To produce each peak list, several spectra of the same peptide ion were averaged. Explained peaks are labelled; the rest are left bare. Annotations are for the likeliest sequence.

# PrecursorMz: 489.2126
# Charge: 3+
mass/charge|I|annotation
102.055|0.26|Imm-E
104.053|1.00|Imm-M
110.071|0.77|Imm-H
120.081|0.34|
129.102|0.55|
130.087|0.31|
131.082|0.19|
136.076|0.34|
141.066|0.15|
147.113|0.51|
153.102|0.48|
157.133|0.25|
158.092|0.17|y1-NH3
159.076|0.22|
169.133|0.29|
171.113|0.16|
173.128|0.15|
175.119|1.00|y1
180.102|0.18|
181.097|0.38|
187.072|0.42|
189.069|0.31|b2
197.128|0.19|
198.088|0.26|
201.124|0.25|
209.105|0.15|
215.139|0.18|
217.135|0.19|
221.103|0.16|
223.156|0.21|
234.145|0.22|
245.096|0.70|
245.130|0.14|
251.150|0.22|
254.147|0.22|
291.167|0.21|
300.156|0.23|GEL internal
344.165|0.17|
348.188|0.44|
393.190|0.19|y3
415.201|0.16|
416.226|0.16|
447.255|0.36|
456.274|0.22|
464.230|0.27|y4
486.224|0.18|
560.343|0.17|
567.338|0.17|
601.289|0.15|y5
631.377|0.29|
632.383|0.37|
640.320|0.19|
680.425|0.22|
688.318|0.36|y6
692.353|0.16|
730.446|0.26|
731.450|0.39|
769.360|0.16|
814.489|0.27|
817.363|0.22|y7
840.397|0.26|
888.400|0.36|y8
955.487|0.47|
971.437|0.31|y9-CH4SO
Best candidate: MGELM(+15.99)AESHASMR
Posterior probability: 90%
Next best: M(+15.99)GELMAESHASMR 5%
Calculated mass: 1464.6160 Da | Bonds covered: 8 of 12 | Protein: Galactokinase (galK, P0A6T3) | Protein's organism: Escherichia coli | Residues the ladder does not order: M1-G2, E3-M5, S11-M12

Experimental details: Source organism: Escherichia coli. Fragmentation technique: HCD.